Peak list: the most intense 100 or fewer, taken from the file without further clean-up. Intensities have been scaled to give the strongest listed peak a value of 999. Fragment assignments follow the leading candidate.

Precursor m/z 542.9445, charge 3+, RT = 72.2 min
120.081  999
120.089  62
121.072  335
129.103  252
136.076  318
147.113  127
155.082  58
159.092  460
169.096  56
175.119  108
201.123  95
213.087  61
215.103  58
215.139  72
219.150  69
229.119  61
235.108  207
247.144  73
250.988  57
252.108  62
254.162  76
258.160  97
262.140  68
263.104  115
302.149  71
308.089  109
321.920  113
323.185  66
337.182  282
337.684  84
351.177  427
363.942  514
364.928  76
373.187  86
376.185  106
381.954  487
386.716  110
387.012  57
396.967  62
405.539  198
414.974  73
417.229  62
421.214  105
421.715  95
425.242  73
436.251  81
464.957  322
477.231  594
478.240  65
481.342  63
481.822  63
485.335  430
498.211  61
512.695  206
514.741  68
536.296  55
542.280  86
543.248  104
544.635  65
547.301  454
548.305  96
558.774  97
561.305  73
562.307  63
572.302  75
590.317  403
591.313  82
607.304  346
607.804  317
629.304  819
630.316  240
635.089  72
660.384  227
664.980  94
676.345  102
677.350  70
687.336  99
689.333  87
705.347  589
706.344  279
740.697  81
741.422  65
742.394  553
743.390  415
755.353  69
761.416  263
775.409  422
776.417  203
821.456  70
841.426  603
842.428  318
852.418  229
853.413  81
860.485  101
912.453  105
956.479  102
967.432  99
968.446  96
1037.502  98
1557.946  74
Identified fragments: 147.113 y1 +K | 262.140 y2 +D | 376.185 y3 +N | 477.231 y4 +T | 590.317 y5 +L | 705.347 y6 +D | 852.418 y7 +F | 967.432 y8 +D | 351.177 b3 +VNH | 547.301 b5 +PV | 660.384 b6 +I | 775.409 b7 +D | 1037.502 b9 +FD | 129.103 y1-H2O | 572.302 y5-H2O | 687.336 y6-H2O | 630.316 y11-NH3^2 | 323.185 a3 | 425.242 PVID internal | 120.081 immonium F | 548.305 b5 M+1 | 776.417 b7 M+1
Peptide matches:
  VNHPVIDFDLTNDK	0.99
Calculated monoisotopic mass: 1625.8049 Da
Bonds covered: 10 of 13
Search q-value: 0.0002
Protein: Hemelipoglycoprotein, putative (IscW_ISCW012424, B7QGE3)
Protein positions: 94-107

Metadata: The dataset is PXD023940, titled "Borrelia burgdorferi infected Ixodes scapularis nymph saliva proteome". Recorded for this sample: organism: Ixodes scapularis; material: saliva. Digestion of the proteins employed trypsin. The instrument in this experiment was Q Exactive.